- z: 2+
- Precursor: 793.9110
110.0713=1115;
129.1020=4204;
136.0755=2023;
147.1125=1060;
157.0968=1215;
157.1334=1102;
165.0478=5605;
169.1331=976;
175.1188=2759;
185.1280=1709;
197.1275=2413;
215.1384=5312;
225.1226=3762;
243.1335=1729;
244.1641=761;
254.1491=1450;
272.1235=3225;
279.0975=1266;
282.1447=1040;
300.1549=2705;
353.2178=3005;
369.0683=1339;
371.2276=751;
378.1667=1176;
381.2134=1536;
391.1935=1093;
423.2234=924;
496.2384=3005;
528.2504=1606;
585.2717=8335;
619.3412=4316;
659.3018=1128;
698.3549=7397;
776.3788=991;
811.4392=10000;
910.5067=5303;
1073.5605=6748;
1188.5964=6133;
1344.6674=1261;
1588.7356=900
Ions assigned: y1 +R 175.1188, y3 +SE 391.1935, y4 +H 528.2504, y5 +G 585.2717, y6 +I 698.3549, y7 +I 811.4392, y8 +V 910.5067, y9 +Y 1073.5605, y10 +D 1188.5964, b2 +EL 243.1335, b3 +G 300.1549, b7 776.3788, b2-H2O 225.1226, b3-H2O 282.1447, b4-H2O 381.2134, b5-H2O 496.2384, b6-H2O 659.3018, a2 215.1384, int(GV-CO) 129.1020, int(GV) 157.0968, int(GVD) 272.1235, int(DY) 279.0975, int(VDY) 378.1667, immonium H 110.0713, immonium Y 136.0755
Sequence: ELGVDYVIIGHSER
How sure: 99%
Molecular formula: C70H111N19O23; Calculated mass: 1585.8100 Da; Intensity explained: 75%; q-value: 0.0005; Order taken from the database: E1-L2, S12-E13

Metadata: Digestion protease: trypsin. Measurements were performed with Q Exactive as the instrument. Where isotope peaks gave a fragment's charge, it was converted to its singly charged m/z.